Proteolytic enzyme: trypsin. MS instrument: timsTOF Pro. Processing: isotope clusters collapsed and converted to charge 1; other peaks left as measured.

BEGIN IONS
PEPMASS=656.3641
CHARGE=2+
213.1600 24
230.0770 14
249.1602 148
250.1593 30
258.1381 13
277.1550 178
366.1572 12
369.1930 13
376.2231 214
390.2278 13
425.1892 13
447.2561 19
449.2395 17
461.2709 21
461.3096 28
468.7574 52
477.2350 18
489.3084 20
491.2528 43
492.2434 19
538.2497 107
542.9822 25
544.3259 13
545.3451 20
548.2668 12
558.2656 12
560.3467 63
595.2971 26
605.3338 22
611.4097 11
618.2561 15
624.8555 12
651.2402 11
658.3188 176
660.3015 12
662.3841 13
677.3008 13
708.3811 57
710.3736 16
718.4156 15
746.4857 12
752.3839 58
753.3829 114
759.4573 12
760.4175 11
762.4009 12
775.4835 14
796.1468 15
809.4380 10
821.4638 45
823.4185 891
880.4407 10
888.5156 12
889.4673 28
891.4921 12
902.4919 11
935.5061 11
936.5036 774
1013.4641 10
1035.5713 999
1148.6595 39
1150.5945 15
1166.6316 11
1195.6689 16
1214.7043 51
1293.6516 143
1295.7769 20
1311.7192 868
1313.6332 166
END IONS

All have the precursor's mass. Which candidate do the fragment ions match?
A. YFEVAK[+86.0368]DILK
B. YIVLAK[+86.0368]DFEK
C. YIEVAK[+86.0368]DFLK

YIVLAK[+86.0368]DFEK (B).

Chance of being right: 0.85
Fragment annotation: 213.1600 int. IV, 249.1602 a2+, 277.1550 b2+, 376.2231 b3+, 461.3096 a4+, 468.7574 y7++, 477.2350 int. K[+86.0368]DF, 489.3084 b4+, 538.2497 y4+, 560.3467 b5+, 752.3839 y5+, 823.4185 y6+, 936.5036 y7+, 1035.5713 y8+, 1148.6595 y9+, 1311.7192 parent+